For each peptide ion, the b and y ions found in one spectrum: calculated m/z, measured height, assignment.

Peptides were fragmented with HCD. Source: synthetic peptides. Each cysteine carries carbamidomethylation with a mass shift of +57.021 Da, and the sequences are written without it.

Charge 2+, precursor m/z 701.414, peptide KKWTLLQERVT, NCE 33
120.0655 7 <y1+>
257.1972 25 <b2+>
375.2350 10 <y3+>
443.2765 14 <b3+>
504.2776 8 <y4+>
544.3242 6 <b4+>
592.3510 10 <b9++>
632.3362 17 <y5+>
637.3668 17 <y10++>
641.8851 4 <b10++>
657.4083 7 <b5+>
745.4203 32 <y6+>
770.4923 3 <b6+>
858.5043 29 <y7+>
898.5509 2 <b7+>
959.5520 61 <y8+>
1145.6313 100 <y9+>
1273.7263 15 <y10+>

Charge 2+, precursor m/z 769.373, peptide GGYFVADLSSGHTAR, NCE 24
175.1190 11 <y1+>
246.1561 11 <y2+>
278.1135 74 <b3+>
347.2037 20 <y3+>
414.7198 2 <y8++>
425.1819 84 <b4+>
472.2332 4 <y9++>
484.2627 12 <y4+>
507.7518 21 <y10++>
524.2504 52 <b5+>
541.2841 23 <y5+>
557.2860 37 <y11++>
595.2875 22 <b6+>
628.3162 35 <y6+>
630.8202 49 <y12++>
682.3175 2 <b14++>
710.3144 14 <b7+>
712.3519 12 <y13++>
715.3482 69 <y7+>
740.8626 2 <y14++>
823.3985 10 <b8+>
828.4323 34 <y8+>
910.4305 4 <b9+>
943.4592 50 <y9+>
997.4625 2 <b10+>
1014.4963 100 <y10+>
1113.5647 32 <y11+>
1191.5430 4 <b12+>
1260.6332 5 <y12+>
1292.5906 2 <b13+>
1363.6277 2 <b14+>

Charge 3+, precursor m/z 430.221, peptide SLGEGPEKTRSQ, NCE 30
147.0764 4 <y1+>
201.1234 8 <b2+>
234.1084 1 <y2+>
390.2096 2 <y3+>
423.2274 9 <y7++>
451.7382 36 <y8++>
491.2572 9 <y4+>
516.2595 5 <y9++>
544.7702 100 <y10++>
601.3122 7 <y11++>
619.3522 6 <y5+>
748.3948 3 <y6+>
845.4476 2 <y7+>
902.4690 3 <y8+>

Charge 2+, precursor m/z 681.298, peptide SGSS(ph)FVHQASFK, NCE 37
147.1128 99 <y1+>
294.1812 54 <y2+>
359.1876 19 <y6++>
381.2133 34 <y3+>
452.2504 37 <y4+>
580.3090 35 <y5+>
717.3679 100 <y6+>
816.4363 42 <y7+>

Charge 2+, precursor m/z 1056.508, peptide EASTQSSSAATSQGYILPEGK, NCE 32
201.0870 3 <b2+>
204.1343 15 <y2+>
288.1190 3 <b3+>
430.2296 100 <y4+>
517.2253 4 <b5+>
543.3137 32 <y5+>
604.2573 3 <b6+>
656.3978 8 <y6+>
819.4611 3 <y7+>
849.3585 3 <b9+>
876.4825 12 <y8+>
920.3956 3 <b10+>
1004.5411 3 <y9+>
1021.4432 3 <b11+>
1091.5731 11 <y10+>
1192.6208 15 <y11+>
1263.6580 16 <y12+>
1334.6951 9 <y13+>
1421.7271 8 <y14+>
1508.7592 6 <y15+>
1595.7911 8 <y16+>

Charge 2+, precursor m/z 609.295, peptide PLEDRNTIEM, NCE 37
150.0583 50 <y1+>
211.1441 38 <b2+>
279.1009 5 <y2+>
340.1867 8 <b3+>
363.1825 13 <b6++>
392.1850 3 <y3+>
413.7063 65 <b7++>
455.2137 4 <b4+>
534.7697 5 <b9++>
611.3148 8 <b5+>
725.3577 19 <b6+>
763.3767 19 <y6+>
826.4053 88 <b7+>
878.4036 30 <y7+>
939.4894 30 <b8+>
1007.4462 100 <y8+>
1068.5320 26 <b9+>
1120.5303 69 <y9+>